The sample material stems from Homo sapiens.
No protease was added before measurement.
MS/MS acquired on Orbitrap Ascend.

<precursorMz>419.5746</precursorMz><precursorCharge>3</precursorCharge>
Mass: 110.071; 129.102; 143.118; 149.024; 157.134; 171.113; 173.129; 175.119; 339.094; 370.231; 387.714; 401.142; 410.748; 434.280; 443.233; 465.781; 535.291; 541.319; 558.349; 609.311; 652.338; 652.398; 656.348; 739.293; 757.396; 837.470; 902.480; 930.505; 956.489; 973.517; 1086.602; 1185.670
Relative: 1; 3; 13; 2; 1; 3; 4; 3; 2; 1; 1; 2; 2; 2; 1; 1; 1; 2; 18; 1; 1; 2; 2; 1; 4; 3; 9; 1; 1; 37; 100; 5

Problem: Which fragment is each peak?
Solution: 143.118 [a2], 171.113 [b2], 175.119 [y1], 387.714 [y6++], 443.233 [y7-NH3++], 535.291 [y9-NH3++], 541.319 [y4-NH3], 558.349 [y4], 656.348 [y5-NH3], 757.396 [y6-NH3], 902.480 [y7], 956.489 [y8-NH3], 973.517 [y8], 1086.602 [y9], 1185.670 [y10]

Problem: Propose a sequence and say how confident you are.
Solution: AVLAQTDVRQR - 0.99

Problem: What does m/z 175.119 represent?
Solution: mz=175.119; ion=y1; description=the last residue (R), charge 1+